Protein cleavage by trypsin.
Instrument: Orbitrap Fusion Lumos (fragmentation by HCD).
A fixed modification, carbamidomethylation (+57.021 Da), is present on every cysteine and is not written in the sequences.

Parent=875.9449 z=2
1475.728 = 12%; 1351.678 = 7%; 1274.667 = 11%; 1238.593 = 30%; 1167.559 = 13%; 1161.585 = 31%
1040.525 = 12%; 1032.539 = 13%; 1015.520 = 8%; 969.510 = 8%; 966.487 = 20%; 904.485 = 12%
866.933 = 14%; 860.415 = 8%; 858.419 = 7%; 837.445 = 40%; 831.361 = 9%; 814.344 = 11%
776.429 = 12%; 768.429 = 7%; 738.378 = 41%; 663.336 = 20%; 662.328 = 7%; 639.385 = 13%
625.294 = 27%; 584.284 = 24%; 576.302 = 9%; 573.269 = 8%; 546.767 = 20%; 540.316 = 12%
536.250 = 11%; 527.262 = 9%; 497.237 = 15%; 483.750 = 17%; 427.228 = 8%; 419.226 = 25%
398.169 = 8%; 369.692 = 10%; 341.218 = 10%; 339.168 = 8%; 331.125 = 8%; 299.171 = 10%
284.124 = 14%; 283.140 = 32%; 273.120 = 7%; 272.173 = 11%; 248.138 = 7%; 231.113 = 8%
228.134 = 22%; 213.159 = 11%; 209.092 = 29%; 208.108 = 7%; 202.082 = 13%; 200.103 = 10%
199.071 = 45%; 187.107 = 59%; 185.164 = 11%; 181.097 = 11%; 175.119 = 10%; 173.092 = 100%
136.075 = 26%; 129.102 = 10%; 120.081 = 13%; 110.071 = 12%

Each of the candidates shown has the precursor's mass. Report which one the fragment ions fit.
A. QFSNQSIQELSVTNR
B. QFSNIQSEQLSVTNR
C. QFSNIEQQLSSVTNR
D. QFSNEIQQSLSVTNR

C fits best. Ion types: b and y; matched: 5 for A, 6 for B, 10 for C and 8 for D.

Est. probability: 0.90
Annotated peaks: 120.081 F immonium, 175.119 y(1), 248.138 a(2), 573.269 b(5)-NH3, 576.302 y(5), 663.336 y(6), 738.378 y(13)++, 776.429 y(7), 866.933 prec-H2O++, 904.485 y(8), 1015.520 y(9)-NH3, 1032.539 y(9), 1161.585 y(10), 1274.667 y(11), 1475.728 y(13)